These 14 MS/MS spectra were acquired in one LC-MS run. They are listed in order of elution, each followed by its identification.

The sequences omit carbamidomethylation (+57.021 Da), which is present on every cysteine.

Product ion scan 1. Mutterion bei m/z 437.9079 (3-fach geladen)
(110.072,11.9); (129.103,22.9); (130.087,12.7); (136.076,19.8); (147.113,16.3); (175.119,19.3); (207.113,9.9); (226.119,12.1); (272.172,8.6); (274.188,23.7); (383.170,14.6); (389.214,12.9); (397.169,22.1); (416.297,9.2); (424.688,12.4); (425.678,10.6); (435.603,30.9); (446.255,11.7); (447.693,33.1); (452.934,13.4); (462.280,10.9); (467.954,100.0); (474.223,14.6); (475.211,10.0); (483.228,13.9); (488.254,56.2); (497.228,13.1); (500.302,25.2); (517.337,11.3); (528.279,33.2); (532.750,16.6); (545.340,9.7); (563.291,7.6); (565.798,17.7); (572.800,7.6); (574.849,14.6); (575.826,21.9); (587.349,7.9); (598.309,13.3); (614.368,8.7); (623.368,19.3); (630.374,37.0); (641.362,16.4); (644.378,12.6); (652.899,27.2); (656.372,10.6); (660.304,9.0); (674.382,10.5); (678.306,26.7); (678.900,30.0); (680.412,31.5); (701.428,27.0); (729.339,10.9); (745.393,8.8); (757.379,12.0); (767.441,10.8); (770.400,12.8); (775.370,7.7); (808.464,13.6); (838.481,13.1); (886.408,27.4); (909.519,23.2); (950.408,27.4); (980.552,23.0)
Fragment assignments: y1+ +K (147.113), y6+ (680.412), y7+ +S (767.441), y8+ +A (838.481), y9+ +A (909.519), y10+ +A (980.552), y1-H2O+ (129.103), y1-NH3+ (130.087), y9-H2O++ (446.255), a2+ (207.113), Imm-H (110.072), Imm-Y (136.076)
Leading candidate: YAPAAASPSHLVK [confident, 99%]
Bond coverage: 6 of 12
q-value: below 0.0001
From protein: Transducin beta-like protein 1 (TgTBL1) (BN1205_093270, B6KA05)
Position in protein: 122-134

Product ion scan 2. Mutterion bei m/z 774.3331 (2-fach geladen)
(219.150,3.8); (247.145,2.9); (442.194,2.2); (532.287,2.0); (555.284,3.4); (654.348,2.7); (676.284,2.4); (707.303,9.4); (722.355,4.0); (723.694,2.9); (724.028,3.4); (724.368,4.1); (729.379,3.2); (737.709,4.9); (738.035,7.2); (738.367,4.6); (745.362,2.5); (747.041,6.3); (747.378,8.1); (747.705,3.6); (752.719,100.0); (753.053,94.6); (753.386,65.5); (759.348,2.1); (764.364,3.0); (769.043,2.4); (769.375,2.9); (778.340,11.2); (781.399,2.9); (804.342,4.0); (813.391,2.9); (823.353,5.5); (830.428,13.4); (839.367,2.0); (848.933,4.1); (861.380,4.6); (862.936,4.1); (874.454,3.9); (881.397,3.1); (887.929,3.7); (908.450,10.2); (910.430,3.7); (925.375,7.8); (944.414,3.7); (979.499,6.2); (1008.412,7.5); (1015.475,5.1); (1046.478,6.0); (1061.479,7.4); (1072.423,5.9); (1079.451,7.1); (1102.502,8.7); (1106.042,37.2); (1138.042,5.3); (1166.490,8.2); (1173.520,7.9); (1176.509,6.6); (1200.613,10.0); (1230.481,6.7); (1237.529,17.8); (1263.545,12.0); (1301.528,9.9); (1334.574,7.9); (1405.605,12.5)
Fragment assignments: y6+ (707.303), y7+ +A (778.340), y8+ +M(ox) (925.375), y11+ +SAM(ox) (1230.481), y12+ +A (1301.528), b2+ +FV (247.145), y8-CH4SO+ (861.380), y9-CH4SO+ (1008.412), y10-CH4SO+ (1079.451), y11-CH4SO+ (1166.490), b8-H2O+ (823.353), a2+ (219.150)
Leading candidate: FVASAM(ox)M(ox)AGCDDLK [fairly confident, 90%]
Bond coverage: 5 of 13
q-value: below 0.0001
From protein: Eukaryotic translation initiation factor 3 subunit 7 (TGVEG_317720B, V4YY60)
Position in protein: 171-184

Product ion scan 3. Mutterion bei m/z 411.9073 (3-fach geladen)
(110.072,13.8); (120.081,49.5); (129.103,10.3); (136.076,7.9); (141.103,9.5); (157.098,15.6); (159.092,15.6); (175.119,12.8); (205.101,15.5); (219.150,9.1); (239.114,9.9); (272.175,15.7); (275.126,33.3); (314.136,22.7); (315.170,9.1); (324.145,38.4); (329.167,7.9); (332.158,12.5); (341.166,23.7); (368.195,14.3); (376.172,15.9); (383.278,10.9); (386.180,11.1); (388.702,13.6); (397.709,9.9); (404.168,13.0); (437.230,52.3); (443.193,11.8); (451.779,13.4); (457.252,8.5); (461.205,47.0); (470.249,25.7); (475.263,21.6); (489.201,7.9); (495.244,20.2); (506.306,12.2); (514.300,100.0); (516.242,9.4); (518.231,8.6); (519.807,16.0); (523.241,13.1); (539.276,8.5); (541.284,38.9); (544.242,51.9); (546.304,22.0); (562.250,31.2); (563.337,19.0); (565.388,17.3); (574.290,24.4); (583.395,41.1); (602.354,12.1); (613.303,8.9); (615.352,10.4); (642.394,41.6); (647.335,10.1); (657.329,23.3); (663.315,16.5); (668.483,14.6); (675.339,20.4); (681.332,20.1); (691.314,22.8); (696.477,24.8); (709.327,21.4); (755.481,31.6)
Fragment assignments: y5+ (514.300), y6+ +K (642.394), y7+ +L (755.481), y8++ +F (451.779), y1-H2O+ (129.103), a2+ (205.101), Imm-F (120.081)
Leading candidate: TMVFLKPQAAK [fairly confident, 90%]
Bond coverage: 4 of 10
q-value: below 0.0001
From protein: Myosin-D (Q9XYF6)
Position in protein: 753-763

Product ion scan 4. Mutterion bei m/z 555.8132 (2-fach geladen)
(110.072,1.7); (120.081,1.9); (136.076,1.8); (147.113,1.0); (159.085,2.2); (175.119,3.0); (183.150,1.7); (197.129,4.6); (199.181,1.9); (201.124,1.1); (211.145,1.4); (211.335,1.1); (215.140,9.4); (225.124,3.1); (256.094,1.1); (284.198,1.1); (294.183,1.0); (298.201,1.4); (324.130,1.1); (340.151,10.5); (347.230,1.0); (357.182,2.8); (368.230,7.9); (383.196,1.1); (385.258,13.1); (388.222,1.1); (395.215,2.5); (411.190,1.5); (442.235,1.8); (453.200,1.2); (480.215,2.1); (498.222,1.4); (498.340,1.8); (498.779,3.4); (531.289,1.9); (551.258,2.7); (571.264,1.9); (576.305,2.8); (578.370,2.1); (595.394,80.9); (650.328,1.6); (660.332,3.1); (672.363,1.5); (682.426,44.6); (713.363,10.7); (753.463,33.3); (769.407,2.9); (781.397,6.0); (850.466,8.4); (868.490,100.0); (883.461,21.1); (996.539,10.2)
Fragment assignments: y1+ +R (175.119), y3+ +PL (385.258), y4+ +L (498.340), y5+ +P (595.394), y5++ (298.201), y6+ +S (682.426), y7+ +A (753.463), y8+ +D (868.490), y3-NH3+ (368.230), y5-NH3+ (578.370), b2-H2O+ (225.124), b3-H2O+ (340.151), b4-H2O+ (411.190), b5-H2O+ (498.222), a2+ (215.140), internal PL-CO (183.150), internal PL (211.145)
Leading candidate: EIDASPLPLR [confident, 99%]
Bond coverage: 7 of 9
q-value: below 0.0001
From protein: Beta'-coat protein (BN1205_062230, V5B518)
Position in protein: 52-61

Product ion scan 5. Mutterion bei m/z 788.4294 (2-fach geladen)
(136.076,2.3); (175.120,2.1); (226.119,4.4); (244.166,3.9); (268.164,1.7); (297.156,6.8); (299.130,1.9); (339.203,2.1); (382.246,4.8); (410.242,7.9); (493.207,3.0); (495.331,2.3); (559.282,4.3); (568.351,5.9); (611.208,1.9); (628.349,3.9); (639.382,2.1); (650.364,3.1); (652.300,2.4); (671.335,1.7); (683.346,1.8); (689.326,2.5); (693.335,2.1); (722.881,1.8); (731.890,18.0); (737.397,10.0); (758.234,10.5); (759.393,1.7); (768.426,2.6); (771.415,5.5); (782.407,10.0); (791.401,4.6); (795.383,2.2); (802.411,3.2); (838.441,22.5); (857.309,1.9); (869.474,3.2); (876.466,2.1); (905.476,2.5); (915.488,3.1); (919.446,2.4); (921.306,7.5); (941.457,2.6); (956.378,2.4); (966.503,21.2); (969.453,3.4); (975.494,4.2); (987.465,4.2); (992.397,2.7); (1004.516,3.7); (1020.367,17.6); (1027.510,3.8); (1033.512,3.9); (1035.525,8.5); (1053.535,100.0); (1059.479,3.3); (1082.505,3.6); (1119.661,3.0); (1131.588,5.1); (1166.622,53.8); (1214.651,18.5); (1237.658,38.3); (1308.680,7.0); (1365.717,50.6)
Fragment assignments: y1+ +R (175.120), y6+ (650.364), y7+ +S (737.397), y8+ +T (838.441), y9+ +Q (966.503), y10+ +S (1053.535), y11+ +L (1166.622), y12+ +A (1237.658), y13+ +A (1308.680), y14+ +G (1365.717), y15++ +P (731.890), b3+ +LPG (268.164), b4+ +A (339.203), b5+ +A (410.242), y10-H2O+ (1035.525), y15-H2O++ (722.881), a5+ (382.246), internal PGA (226.119), internal PGAA (297.156)
Leading candidate: LPGAALSQTSFAVASR [confident, 99%]
Bond coverage: 11 of 15
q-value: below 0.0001
From protein: CW-type Zinc Finger protein (BN1205_023270, B6KJT4)
Position in protein: 526-541

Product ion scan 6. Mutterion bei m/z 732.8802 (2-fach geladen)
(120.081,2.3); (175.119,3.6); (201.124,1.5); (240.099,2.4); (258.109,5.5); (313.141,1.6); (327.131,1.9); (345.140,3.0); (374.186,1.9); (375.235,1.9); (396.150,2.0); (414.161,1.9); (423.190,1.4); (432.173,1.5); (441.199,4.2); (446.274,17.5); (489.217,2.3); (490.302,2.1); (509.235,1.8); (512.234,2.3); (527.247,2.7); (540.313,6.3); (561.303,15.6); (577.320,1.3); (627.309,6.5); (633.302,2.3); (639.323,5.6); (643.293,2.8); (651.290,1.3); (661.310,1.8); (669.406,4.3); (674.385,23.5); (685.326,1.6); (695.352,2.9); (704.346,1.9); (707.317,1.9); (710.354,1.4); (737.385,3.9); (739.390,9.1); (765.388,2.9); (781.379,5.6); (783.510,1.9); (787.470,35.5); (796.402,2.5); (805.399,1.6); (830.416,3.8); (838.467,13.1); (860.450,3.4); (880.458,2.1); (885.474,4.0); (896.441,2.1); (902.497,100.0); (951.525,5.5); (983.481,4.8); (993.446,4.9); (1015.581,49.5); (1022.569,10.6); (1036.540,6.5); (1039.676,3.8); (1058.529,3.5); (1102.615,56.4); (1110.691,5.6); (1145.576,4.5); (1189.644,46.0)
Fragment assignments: y1+ +R (175.119), y3+ +SL (375.235), y4+ +A (446.274), y5+ +D (561.303), y6+ +L (674.385), y7+ +L (787.470), y8+ +D (902.497), y9+ +I (1015.581), y10+ +S (1102.615), y11+ +S (1189.644), y8-NH3+ (885.474), b3-H2O+ (258.109), b4-H2O+ (345.140), b5-H2O+ (432.173), internal SI (201.124)
Leading candidate: SSTSSIDLLDASLR [confident, 99%]
Bond coverage: 10 of 13
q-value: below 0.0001
From protein: Uncharacterized protein (BN1205_006830, A0A125YWF7)
Position in protein: 1616-1629

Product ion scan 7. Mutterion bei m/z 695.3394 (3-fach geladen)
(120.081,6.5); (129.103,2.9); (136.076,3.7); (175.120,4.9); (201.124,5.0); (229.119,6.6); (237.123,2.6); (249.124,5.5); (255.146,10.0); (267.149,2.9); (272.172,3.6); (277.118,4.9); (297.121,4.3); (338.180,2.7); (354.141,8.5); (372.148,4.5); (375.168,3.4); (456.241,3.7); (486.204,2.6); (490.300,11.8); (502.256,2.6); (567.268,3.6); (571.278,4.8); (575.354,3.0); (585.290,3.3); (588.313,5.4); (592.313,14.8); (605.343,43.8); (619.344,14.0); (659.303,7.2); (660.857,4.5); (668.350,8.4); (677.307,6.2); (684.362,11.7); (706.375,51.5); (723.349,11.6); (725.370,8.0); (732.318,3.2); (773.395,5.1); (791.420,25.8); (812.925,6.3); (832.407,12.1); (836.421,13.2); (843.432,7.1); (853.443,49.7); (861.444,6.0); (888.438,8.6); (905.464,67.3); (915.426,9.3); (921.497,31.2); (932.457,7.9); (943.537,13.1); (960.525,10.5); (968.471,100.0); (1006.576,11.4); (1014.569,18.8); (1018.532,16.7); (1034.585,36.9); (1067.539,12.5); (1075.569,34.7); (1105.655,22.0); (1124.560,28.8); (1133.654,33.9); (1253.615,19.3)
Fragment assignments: y1+ +R (175.120), y4+ +TLT (490.300), y5+ +E (619.344), y6+ +S (706.375), y7+ +F (853.443), y8+ +D (968.471), y9+ +V (1067.539), y10+ +G (1124.560), y11+ +E (1253.615), b2+ +VE (229.119), b5+ +VEN (571.278), b6+ +L (684.362), y7-NH3+ (836.421), a2+ (201.124), internal NLM(ox) (375.168), Imm-F (120.081)
Leading candidate: VEVENLM(ox)EGVDFSETLTR [fairly confident, 90%]
Bond coverage: 12 of 17
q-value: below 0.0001
From protein: Chaperonin protein BiP (BN1205_095730, A0A0F7V8D8)
Position in protein: 315-332

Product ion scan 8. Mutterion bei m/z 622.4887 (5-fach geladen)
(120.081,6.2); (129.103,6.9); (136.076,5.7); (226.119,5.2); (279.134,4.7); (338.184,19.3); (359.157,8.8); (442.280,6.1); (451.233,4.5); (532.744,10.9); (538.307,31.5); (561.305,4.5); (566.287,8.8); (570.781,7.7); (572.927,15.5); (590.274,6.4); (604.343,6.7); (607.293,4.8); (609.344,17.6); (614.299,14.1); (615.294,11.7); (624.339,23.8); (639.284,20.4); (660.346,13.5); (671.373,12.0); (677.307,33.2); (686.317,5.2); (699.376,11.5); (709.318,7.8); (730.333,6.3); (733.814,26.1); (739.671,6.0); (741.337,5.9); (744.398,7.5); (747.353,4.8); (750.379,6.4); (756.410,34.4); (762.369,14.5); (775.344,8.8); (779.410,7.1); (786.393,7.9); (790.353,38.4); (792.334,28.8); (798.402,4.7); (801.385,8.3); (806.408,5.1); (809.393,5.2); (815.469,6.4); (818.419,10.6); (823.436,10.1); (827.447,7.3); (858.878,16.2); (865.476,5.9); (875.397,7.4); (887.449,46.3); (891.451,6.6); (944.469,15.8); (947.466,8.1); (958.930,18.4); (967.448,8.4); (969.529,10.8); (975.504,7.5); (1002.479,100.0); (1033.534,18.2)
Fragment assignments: y2+ +YR (338.184), y4+ +HD (590.274), y5+ +S (677.307), y6+ +D (792.334), y9++ +SGK (532.744), y13++ (733.814), y14++ +L (790.353), y15++ +H (858.878), y15+++ (572.927), y17++ +AE (958.930), b21+++ (730.333), b8-NH3+ (775.344), b9-H2O+ (875.397), internal IAEH (451.233), Imm-Y (136.076)
Leading candidate: GNTPHDGITWIAEHLADTDSGKDSHDYR [fairly confident, 90%]
Bond coverage: 10 of 27
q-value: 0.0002
Probably mixed in: DKDMFAPFFK [z=2] - b3+ (359.157), y4+ (538.307), y5+ (609.344), y6+ (756.410), y7+ (887.449), y8+ (1002.479)

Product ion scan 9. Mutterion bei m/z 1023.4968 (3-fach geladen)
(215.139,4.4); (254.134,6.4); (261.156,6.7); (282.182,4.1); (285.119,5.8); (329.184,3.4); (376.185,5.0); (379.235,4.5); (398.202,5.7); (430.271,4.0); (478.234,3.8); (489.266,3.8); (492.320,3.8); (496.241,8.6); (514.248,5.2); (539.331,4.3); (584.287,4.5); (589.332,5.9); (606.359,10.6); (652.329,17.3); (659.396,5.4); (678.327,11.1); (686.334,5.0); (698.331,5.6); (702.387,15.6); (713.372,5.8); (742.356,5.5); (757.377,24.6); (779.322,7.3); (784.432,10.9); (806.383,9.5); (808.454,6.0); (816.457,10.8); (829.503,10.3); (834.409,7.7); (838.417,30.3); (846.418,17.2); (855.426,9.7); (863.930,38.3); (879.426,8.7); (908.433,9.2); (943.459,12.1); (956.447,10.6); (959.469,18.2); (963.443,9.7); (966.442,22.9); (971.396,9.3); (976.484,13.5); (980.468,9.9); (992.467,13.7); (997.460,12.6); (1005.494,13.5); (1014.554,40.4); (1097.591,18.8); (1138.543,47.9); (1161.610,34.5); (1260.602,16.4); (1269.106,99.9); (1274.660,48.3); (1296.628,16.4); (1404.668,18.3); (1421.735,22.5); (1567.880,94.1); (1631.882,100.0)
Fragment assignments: y2+ +NK (261.156), y3+ +D (376.185), y4+ +L (489.266), y5+ +Y (652.329), y6+ +W (838.417), y8+ +NW (1138.543), y16++ (966.442), y22++ (1269.106), b25++ (1404.668), y22-NH3++ (1260.602), b5-H2O+ (514.248), a2+ (215.139), internal PAL (282.182), internal PPAL (379.235), internal PPALL (492.320), internal PPALLN (606.359)
Leading candidate: ELSTTPPALLNPESNSAAHNWWYLDNK [fairly confident, 90%]
Bond coverage: 8 of 26
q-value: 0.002
From protein: GYF domain protein (BN1205_100830, B6K9M4)
Position in protein: 672-698

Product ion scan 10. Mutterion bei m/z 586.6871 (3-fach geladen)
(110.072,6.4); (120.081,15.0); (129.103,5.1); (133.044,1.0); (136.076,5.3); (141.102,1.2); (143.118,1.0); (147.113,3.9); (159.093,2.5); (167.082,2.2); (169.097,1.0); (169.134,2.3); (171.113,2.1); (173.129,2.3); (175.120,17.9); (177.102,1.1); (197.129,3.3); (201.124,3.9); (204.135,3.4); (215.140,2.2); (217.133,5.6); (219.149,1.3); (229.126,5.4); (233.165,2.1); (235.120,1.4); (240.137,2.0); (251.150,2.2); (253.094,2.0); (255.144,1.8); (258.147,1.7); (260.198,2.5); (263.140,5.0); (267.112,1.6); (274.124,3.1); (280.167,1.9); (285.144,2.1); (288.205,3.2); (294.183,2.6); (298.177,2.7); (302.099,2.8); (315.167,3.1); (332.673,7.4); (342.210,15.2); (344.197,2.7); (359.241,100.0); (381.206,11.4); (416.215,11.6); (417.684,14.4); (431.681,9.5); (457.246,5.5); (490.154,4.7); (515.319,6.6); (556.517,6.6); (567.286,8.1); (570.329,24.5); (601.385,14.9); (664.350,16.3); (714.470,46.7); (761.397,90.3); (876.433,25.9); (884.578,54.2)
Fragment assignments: y1+ +R (175.120), y5+ (567.286), y6+ +P (664.350), y6++ (332.673), y7+ +P (761.397), y7++ (381.206), b5+ (601.385), b6+ +I (714.470), b8+ +VA (884.578), y11-H2O++ (570.329), internal VA-CO (143.118), internal VA (171.113), Imm-F (120.081), Imm-Y (136.076)
Leading candidate: RIAFIIVALPPGYTAR [fairly confident, 90%]
Bond coverage: 7 of 15
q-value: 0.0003
From protein: Tsp1 domain TSP12 (Precursor),related protein (BN1205_109500, V5BDH0)
Position in protein: 490-505

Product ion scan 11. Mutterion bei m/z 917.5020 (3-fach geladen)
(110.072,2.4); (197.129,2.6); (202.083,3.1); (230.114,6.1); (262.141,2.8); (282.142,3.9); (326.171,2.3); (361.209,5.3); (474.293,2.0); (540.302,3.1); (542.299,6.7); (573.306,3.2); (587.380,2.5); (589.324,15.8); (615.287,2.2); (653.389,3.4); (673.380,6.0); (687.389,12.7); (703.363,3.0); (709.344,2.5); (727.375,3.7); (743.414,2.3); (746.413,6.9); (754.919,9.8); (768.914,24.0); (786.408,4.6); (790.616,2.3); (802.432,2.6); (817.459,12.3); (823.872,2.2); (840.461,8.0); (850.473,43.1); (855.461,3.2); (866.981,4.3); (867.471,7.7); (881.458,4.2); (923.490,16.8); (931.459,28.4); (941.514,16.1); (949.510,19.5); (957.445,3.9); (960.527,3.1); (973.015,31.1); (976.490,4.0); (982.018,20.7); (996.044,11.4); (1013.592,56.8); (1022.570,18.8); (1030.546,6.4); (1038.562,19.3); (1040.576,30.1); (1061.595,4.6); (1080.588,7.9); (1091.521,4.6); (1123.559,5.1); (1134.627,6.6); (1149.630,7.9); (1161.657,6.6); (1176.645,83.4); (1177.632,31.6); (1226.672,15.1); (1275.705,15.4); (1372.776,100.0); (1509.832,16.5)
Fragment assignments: y2+ +DK (262.141), y3+ +V (361.209), y4+ +I (474.293), y5+ +L (587.380), y7+ +ET (817.459), y9+ +PV (1013.592), y10+ +Y (1176.645), y11+ +V (1275.705), y12+ +P (1372.776), y13+ +H (1509.832), y15++ +TV (855.461), y20++ (1134.627), y22++ +PS (1226.672), y23+++ +P (850.473), b2+ +SN (202.083), y13-H2O++ (746.413), y18-NH3++ (996.044), internal PV (197.129), internal PVE (326.171), internal PVETL (540.302), internal PPSFI (542.299), internal PSFIQ (573.306), internal PVETLI (653.389), Imm-H (110.072)
Leading candidate: SNPPSFIQGLTVHPVYPVETLIVDK [confident, 99%]
Bond coverage: 14 of 24
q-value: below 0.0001
From protein: PX domain and WD40 repeat-containing protein (BN1205_069170, B9Q8G5)
Position in protein: 321-345

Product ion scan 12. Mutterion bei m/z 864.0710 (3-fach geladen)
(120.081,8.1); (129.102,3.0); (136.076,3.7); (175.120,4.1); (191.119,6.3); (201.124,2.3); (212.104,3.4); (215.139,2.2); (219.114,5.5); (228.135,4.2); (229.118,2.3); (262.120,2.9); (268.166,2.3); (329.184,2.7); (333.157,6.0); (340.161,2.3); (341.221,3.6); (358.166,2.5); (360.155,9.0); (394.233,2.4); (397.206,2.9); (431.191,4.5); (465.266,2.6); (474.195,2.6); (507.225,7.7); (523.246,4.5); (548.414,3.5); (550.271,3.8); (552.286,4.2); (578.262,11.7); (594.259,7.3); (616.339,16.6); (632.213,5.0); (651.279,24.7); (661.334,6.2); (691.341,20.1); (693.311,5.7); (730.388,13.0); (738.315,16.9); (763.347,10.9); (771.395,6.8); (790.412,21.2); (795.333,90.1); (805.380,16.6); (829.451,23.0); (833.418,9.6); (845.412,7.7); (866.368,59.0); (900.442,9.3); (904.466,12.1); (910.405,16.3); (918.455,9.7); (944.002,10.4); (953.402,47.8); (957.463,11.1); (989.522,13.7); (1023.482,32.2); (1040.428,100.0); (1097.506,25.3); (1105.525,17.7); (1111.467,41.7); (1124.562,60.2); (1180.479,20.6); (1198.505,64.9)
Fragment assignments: y4+ (507.225), y5+ +S (594.259), y6+ +G (651.279), y7+ +S (738.315), y8+ +G (795.333), y9+ +A (866.368), y10+ +S (953.402), y11+ +S (1040.428), y12+ +A (1111.467), y13+ +S (1198.505), b2+ +AF (219.114), b3+ +N (333.157), b7+ (763.347), b8+ +F (910.405), b9+ +L (1023.482), y1-H2O+ (129.102), y2-NH3+ (201.124), y3-H2O+ (329.184), y13-H2O+ (1180.479), b10-NH3+ (1105.525), a2+ (191.119), internal NP (212.104), internal VQ (228.135), internal FN (262.120), internal LVQ (341.221), internal PFD (360.155), internal PFDA (431.191), internal PFDAF (578.262), Imm-F (120.081)
Leading candidate: AFNPFDAFLVQAASASSAGSGSCEAK [confident, 99%]
Bond coverage: 15 of 25
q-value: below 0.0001
From protein: Uncharacterized protein (BN1205_070140, A0A125YG06)
Position in protein: 598-623

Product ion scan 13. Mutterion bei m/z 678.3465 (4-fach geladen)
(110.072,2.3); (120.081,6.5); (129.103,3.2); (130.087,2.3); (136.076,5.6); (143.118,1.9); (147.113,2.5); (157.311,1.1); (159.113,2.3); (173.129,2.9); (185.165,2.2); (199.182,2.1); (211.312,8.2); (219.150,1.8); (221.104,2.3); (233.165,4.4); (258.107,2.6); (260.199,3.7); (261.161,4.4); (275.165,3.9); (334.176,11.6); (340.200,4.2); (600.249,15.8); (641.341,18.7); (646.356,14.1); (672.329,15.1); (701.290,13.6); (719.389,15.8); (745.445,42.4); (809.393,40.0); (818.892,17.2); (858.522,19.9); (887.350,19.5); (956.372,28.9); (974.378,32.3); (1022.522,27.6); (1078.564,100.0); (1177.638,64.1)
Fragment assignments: y1+ +K (147.113), y5+ (672.329), y6+ +H (809.393), y9+ +GLV (1078.564), y10+ +V (1177.638), y12++ +FL (719.389), b5+ (600.249), b6+ +T (701.290), b8+ +AD (887.350), b9+ +S (974.378), y1-H2O+ (129.103), y1-NH3+ (130.087), b2-CH4SO+ (221.104), b9-H2O+ (956.372), internal FL-CO (233.165), internal FL (261.161), internal SVF (334.176), Imm-H (110.072), Imm-F (120.081), Imm-Y (136.076)
Leading candidate: M(ox)HSLDTADSLSVFLVGLVHYAYQK [fairly confident, 90%]
Bond coverage: 10 of 23
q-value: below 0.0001
From protein: Rhoptry neck protein RON3 (BN1205_064400, V4YW47)
Position in protein: 972-995

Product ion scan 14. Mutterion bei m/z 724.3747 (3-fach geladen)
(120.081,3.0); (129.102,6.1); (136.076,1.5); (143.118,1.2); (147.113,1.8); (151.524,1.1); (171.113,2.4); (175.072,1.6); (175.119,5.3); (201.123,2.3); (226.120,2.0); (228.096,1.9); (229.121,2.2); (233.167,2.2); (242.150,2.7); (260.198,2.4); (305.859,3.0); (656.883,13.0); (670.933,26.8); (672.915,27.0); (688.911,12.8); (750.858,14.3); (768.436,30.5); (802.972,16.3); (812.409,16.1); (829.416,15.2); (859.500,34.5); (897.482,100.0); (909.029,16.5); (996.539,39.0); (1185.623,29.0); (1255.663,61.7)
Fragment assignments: y1+ +R (175.119), y6+ (768.436), y7+ +E (897.482), y8+ +V (996.539), y11+ +AST (1255.663), b2+ +SS (175.072), b3-H2O+ (228.096), internal AV-CO (143.118), internal AV (171.113), internal TV (201.123), internal AVA (242.150), Imm-F (120.081)
Leading candidate: SSAGSDAVAAVASTVESFVFLR [fairly confident, 90%]
Bond coverage: 6 of 21
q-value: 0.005
From protein: Vacuolar sorting 9 (VPS9 domain ) protein (BN1205_088550, B9QPL5)
Position in protein: 269-290

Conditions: The study's record names Homo sapiens and Toxoplasma gondii RH. Conditions of this sample: strain: RH AP2XII-1 mAID / AP2XI-2 mAID; material: infected human foreskin fibroblast cells; genotype: AP2XII-1 and AP2XI-2 conditional double knockdown (auxin-inducible degron); treatment: indole-3-acetic acid (AP2 depletion); time: 48 h; medium: DMEM with 10% fetal bovine serum. The peptides result from digestion with trypsin. Recorded on Q Exactive HF.